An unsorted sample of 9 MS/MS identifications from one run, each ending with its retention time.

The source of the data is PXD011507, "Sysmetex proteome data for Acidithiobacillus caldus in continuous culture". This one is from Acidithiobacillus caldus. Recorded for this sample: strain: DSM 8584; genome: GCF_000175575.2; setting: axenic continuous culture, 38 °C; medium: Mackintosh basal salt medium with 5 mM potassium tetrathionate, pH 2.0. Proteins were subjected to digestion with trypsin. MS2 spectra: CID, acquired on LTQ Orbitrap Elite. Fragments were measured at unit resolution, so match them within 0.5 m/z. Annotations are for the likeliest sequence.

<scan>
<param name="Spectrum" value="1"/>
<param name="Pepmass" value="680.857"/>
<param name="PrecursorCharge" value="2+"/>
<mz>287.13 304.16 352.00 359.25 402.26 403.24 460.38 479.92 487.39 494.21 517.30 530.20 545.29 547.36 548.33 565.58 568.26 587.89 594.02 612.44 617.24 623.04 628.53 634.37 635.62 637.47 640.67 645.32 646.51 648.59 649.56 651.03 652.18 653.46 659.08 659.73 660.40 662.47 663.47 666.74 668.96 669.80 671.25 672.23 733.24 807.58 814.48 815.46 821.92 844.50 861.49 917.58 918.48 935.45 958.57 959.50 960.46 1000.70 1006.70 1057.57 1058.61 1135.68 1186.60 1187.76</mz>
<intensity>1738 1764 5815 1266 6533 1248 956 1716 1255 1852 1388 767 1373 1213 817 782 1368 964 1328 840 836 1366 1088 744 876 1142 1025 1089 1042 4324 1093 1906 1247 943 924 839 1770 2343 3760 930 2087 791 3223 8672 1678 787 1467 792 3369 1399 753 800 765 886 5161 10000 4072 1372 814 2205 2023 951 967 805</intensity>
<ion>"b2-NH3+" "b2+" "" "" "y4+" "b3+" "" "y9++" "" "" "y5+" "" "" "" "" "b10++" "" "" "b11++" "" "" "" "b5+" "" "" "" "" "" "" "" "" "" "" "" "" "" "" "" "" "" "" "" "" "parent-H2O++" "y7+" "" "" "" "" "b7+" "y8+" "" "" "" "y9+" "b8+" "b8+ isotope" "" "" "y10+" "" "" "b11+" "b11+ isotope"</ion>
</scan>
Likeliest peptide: FRVPQSEDVAGR (prob. 99%)
Eluted at 35.7 min

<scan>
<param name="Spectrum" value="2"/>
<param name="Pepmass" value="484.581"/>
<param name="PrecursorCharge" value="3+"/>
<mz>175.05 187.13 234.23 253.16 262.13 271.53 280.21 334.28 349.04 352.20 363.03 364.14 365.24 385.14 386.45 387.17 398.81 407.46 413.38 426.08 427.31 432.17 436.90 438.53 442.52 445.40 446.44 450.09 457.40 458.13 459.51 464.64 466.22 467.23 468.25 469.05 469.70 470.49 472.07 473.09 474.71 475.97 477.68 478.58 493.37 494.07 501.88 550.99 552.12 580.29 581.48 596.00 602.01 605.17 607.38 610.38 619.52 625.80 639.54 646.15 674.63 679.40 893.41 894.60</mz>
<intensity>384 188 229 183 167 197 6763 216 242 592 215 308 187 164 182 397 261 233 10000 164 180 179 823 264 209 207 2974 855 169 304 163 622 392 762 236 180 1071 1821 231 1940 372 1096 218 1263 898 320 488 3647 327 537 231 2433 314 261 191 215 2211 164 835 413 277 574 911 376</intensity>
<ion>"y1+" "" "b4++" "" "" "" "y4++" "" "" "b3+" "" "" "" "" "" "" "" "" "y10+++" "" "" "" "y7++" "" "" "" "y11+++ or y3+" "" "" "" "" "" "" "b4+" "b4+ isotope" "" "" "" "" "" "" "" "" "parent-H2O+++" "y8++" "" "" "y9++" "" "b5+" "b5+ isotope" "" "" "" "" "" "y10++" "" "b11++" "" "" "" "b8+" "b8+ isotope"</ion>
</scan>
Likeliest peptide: DVHDLPTDLRDR (prob. 99%)
Eluted at 36.4 min

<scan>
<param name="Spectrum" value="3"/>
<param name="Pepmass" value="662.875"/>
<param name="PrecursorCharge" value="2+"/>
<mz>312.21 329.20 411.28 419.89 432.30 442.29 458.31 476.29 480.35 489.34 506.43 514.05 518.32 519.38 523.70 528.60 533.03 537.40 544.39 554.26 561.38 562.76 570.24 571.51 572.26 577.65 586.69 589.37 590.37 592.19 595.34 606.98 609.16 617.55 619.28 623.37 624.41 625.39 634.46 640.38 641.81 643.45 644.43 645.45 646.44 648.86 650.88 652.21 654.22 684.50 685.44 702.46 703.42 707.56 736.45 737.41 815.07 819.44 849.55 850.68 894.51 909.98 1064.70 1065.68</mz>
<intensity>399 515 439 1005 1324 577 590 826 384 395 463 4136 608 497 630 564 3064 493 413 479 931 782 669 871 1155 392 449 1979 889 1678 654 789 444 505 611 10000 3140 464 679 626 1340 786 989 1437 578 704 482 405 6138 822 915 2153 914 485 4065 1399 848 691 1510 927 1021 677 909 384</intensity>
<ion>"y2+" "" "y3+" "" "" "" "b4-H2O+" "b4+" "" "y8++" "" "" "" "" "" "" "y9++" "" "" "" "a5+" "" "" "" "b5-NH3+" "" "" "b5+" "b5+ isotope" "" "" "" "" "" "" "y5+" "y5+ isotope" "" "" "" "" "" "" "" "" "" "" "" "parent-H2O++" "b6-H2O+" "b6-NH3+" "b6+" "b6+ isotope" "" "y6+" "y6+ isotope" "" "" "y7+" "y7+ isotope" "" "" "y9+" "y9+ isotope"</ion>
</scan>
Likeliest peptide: LFSQIIPDVHR (prob. 99%)
Eluted at 51.2 min

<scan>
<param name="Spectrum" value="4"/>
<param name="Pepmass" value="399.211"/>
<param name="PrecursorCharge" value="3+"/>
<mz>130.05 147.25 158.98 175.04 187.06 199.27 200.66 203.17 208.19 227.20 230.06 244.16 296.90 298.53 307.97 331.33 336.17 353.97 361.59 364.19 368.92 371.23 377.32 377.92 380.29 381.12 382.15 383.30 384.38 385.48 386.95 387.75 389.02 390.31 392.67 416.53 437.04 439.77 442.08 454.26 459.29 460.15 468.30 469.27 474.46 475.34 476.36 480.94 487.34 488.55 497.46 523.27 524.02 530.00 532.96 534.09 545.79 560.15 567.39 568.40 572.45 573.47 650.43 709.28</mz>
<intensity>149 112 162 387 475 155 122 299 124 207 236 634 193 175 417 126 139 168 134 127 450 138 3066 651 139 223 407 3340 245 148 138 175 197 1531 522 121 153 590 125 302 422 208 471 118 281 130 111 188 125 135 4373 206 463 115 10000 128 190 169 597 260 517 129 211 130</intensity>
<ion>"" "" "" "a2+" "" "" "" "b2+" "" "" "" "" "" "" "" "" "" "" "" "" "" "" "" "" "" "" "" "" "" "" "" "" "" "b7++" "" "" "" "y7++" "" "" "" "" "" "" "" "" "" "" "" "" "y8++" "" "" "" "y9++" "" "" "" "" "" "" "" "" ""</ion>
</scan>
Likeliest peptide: MADYLDALRK (prob. 99%)
Eluted at 45.5 min

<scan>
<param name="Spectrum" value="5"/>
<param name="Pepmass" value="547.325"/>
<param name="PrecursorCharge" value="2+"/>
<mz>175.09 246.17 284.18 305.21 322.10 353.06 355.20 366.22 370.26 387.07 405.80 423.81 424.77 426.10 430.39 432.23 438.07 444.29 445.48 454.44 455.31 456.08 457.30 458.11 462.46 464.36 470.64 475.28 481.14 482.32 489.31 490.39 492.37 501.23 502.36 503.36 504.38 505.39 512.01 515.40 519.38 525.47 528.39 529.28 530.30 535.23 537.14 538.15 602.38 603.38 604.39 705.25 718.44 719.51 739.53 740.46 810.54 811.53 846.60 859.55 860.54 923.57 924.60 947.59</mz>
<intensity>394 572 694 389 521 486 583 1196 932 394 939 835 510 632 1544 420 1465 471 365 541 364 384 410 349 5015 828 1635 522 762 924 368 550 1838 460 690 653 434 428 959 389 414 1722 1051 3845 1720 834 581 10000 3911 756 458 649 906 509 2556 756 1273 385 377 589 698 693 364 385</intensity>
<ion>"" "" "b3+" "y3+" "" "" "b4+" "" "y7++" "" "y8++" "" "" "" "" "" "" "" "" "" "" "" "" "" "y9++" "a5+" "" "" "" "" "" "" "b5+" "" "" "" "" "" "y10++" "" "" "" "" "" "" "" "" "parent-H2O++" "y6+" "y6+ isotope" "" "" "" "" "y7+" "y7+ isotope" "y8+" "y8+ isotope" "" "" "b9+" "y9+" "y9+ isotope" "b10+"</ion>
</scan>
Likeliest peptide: AVLAHPTVASK (prob. 99%)
Eluted at 29.7 min

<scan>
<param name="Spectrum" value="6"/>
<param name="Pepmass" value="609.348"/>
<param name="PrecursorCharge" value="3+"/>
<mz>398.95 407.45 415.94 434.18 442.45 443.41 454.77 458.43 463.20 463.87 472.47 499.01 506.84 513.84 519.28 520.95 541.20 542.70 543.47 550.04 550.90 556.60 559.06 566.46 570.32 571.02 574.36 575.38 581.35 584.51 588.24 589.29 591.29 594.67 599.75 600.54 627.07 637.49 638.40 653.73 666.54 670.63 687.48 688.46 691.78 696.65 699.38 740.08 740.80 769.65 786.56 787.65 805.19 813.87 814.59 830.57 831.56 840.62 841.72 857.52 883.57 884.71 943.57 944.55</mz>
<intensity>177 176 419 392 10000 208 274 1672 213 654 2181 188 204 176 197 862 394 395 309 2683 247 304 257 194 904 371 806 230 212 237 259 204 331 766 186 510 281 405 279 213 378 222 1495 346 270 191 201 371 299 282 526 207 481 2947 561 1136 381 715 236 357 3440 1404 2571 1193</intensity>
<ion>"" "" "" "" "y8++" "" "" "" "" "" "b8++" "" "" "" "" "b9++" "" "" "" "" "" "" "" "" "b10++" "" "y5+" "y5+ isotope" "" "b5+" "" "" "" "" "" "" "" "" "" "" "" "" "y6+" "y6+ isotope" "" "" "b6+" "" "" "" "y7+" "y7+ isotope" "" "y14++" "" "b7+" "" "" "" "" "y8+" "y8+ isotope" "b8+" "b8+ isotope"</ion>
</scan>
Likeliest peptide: ISNIRDMLPVLEQVAK (prob. 99%)
Eluted at 67.2 min

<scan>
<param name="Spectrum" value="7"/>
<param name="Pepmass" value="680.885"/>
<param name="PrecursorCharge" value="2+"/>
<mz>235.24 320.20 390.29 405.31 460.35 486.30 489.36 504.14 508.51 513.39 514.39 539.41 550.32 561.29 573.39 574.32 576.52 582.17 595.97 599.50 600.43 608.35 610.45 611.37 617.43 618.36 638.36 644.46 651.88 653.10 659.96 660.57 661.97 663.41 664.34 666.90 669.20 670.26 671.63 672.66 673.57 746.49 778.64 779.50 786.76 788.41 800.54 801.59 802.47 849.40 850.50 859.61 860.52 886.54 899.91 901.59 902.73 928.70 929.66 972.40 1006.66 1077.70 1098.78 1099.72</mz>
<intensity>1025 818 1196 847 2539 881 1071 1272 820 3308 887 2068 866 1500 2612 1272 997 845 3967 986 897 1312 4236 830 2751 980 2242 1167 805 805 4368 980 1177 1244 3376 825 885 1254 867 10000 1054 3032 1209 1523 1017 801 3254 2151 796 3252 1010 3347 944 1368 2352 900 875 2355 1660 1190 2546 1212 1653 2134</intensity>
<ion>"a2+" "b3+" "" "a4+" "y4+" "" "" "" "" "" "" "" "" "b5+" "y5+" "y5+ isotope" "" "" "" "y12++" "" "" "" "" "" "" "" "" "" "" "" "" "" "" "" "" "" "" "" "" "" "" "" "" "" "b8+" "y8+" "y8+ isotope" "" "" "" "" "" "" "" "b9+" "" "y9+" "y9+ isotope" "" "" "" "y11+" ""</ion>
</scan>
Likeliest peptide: YVGLQGAVIGIDR (prob. 99%)
Eluted at 53.8 min

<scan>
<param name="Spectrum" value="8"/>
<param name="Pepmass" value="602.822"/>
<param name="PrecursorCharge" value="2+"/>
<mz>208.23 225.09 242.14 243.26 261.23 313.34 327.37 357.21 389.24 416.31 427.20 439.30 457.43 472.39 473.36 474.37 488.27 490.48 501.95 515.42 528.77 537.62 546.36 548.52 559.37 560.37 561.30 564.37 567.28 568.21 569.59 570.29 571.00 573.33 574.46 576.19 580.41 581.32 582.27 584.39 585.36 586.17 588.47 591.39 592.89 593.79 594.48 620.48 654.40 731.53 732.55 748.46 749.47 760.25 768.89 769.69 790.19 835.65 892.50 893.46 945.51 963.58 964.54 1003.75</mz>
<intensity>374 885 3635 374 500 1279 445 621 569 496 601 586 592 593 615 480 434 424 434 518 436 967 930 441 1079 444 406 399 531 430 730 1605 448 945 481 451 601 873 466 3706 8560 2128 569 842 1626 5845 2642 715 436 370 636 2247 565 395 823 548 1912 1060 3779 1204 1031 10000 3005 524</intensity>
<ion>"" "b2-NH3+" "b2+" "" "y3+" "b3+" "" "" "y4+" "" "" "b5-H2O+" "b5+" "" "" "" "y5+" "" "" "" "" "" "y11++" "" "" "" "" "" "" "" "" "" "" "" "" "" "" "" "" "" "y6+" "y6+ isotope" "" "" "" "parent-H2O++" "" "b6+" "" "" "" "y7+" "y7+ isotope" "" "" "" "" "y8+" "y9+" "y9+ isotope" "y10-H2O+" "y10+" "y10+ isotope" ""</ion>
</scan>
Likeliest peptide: LQAGSYPVQGGK (prob. 99%)
Eluted at 31.5 min

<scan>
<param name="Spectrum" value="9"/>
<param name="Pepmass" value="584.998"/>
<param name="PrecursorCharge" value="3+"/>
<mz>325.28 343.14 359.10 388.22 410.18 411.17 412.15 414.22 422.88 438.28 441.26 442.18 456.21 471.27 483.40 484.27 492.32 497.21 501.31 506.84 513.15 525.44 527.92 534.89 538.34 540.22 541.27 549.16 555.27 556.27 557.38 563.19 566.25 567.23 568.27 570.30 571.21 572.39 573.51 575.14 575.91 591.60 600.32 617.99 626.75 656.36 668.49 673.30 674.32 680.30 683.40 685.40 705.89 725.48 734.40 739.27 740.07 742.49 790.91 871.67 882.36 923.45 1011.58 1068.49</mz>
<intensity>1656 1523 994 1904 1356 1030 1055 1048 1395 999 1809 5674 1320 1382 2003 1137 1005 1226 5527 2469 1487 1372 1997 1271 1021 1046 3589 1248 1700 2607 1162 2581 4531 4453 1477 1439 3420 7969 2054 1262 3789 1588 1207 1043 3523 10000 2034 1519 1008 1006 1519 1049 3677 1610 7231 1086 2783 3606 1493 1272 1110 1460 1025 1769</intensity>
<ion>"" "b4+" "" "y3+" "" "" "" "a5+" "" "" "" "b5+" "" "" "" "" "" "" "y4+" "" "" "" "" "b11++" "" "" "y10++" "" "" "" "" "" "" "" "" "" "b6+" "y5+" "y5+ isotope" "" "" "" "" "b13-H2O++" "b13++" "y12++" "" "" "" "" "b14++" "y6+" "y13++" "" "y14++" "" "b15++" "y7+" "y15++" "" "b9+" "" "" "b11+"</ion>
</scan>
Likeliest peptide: GDLGVETPIEGIAILQK (prob. 99%)
Eluted at 66.9 min